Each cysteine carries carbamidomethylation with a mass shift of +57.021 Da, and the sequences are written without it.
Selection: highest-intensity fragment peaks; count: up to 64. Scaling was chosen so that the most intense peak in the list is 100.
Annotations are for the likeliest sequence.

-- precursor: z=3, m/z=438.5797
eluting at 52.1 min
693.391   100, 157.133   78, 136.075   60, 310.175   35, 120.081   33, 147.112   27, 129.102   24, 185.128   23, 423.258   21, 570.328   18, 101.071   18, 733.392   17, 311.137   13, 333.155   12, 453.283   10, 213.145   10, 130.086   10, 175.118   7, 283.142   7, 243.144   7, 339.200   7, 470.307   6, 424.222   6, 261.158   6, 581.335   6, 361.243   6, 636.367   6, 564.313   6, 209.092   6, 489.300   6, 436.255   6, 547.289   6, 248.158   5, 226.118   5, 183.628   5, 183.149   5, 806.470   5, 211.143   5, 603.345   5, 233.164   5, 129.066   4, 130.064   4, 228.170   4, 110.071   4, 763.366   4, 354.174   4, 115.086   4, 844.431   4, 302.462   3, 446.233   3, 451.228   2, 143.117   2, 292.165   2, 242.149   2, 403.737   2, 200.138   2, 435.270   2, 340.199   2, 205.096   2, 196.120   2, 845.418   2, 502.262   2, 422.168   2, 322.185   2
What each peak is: 101.07 (immonium Q), 120.08 (immonium F), 129.10 (y1-H2O), 130.09 (y1-NH3), 136.08 (immonium Y), 147.11 (y1), 226.12 (b2-NH3), 243.14 (b2), 292.17 (y2-H2O), 310.18 (y2), 322.19 (b3-H2O), 339.20 (internal PLQ), 340.20 (b3), 423.26 (y3), 424.22 (internal YFL), 435.27 (b4-H2O), 436.26 (b4-NH3), 446.23 (b7²⁺), 453.28 (b4), 502.26 (internal PLQY), 564.31 (b5-NH3), 570.33 (y4), 581.34 (b5), 733.39 (y5), 844.43 (y6-NH3)
Peptide candidates: {"NKPLQYFLYK": "99%"}
PTMs: none; Molecular formula: C65H96N14O15; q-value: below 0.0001; Measured neutral mass: 1312.717 Da; Order not shown by the fragments: N1-K2
Probable second peptide in the scan: ALGFQLTK/2 at m/z 439.26, with 185.13 (b2), 242.15 (b3), 248.16 (y2), 361.24 (y3), 489.30 (y4), 636.37 (y5), 693.39 (y6), 806.47 (y7)

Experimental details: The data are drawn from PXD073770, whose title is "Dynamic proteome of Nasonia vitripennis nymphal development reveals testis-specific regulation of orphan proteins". The sample was sourced from Nasonia vitripennis. Digestion was done with trypsin. Analysis was carried out on Q Exactive HF.